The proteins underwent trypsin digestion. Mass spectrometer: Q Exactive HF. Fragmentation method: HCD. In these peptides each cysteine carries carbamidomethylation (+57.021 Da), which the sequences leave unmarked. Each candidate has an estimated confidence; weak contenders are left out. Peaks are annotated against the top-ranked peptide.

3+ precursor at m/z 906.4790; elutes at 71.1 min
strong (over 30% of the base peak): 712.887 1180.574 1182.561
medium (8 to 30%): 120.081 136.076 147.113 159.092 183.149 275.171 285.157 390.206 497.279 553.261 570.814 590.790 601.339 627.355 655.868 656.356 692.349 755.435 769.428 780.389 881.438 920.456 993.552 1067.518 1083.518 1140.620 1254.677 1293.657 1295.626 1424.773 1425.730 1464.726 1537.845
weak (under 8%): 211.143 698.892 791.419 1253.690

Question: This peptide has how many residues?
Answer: 24 residues long.

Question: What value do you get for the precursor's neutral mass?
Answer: Take the m/z, subtract 1.00728, multiply what remains by 3, and you get 2716.415 Da.

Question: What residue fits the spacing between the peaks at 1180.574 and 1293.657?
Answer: Between the peaks lies a gap of 113.083, matching leucine or isoleucine (L/I), for which the residue mass is 113.084.

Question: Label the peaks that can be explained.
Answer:
imm. F 120.081
imm. Y 136.076
y1 147.113
a2 183.149
b2 211.143
int. LGN 285.157
b9^2 497.279
b10^2 570.814
y10^2 590.790
b11^2 627.355
b12^2 655.868
y6 692.349
b13^2 712.887
b14^2 769.428
y7 791.419
y8 920.456
b9 993.552
y9 1083.518
b10 1140.620
y10 1180.574
y11 1293.657
b13 1424.773
y13 1464.726
b14 1537.845

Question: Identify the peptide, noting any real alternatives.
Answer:
- LPPRPPYTAFLGNLPYEVSEESIK [99%]